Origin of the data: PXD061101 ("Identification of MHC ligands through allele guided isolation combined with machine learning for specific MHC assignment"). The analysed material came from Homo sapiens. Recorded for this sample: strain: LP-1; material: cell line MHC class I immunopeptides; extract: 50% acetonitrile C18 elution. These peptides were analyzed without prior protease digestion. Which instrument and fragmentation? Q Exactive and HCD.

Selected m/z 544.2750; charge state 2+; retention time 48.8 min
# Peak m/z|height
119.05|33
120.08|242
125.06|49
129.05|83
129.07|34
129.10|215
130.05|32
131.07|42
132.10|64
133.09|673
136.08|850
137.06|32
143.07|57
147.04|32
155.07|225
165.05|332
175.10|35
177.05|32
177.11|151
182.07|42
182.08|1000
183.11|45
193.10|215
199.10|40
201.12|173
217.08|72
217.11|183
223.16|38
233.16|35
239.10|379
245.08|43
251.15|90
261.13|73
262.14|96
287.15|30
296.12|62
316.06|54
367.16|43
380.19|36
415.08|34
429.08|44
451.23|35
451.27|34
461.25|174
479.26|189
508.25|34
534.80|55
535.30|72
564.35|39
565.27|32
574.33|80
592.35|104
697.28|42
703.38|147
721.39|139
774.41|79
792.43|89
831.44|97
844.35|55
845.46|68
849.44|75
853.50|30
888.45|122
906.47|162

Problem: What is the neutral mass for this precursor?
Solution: Taking the proton mass 1.00728 off the m/z and then multiplying by 2 gives 1086.535 Da.

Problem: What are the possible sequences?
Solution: EVIHLEAGGY
How sure: very strong

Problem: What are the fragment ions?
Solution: 182.08 = y1, 136.08 = Imm-Y, 239.10 = y2, 479.26 = b4, 461.25 = b4-H2O, 201.12 = a2, 906.47 = b9, 703.38 = b6-H2O, 721.39 = b6, 888.45 = b9-H2O, 592.35 = b5, 831.44 = b8-H2O, 251.15 = internal-IH, 792.43 = b7, 574.33 = b5-H2O, 774.41 = b7-H2O, 849.44 = b8, 296.12 = y3, 367.16 = y4, 564.35 = a5, 223.16 = internal-IH-CO, 380.19 = internal-HLE, 451.23 = internal-HLEA, 129.07 = internal-AG, 451.27 = a4

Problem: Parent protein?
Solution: Alsin (ALS2, Q96Q42), residues 560 to 569.

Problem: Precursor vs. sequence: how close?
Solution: Referenced to the computed m/z of 544.2746, the error is +0.8 ppm.

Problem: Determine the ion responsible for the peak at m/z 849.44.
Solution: Assignment for m/z 849.44: b8, i.e. the first 8 residues (EVIHLEAG), charge 1+.

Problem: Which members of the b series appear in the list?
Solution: b4, b5, b6, b7, b8 and b9.